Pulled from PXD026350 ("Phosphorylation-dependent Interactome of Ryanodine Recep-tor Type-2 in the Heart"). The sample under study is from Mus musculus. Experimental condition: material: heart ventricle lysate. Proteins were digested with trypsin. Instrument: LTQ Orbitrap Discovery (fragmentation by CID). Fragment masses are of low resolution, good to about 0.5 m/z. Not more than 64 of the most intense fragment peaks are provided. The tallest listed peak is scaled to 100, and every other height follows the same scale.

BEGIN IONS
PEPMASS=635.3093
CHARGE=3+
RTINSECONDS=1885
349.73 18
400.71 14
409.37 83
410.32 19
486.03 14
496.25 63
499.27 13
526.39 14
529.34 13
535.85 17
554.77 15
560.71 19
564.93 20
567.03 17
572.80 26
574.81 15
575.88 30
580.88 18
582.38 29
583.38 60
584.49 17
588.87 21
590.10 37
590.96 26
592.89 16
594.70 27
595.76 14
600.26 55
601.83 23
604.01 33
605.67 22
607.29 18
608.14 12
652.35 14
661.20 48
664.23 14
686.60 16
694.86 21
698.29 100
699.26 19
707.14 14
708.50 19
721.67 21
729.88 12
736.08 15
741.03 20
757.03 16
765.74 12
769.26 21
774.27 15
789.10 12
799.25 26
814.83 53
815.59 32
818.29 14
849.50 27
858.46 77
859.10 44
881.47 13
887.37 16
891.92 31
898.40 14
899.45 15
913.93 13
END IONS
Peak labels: 698.29 = y6+, 409.37 = y3+, 858.46 = y16++, 496.25 = y4+, 583.38 = y5+, 814.83 = y15++, 661.20 = b13++, 604.01 = b12++, 699.26 = y6+ 13C, 410.32 = y3+ 13C, 607.29 = y11++, 584.49 = y5+ 13C, 898.40 = y8+, 707.14 = y13++
Ranking:
1) TSSDTAKVTN(deam)SLDSSPHR 90%
Modifications: deamidation on N10; Monoisotopic mass: 1902.8919 Da; Error: +7.4 ppm; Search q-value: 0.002; Protein match: Ryanodine receptor 2 (Ryr2, E9Q401); Position in protein: 4535-4552; Protein's organism: Mus musculus; Precursor neutral mass: 1902.906 Da; Order taken from the database: T1-S2, D4-T5, A6-K7, V8-N10, S11-L12, P16-R18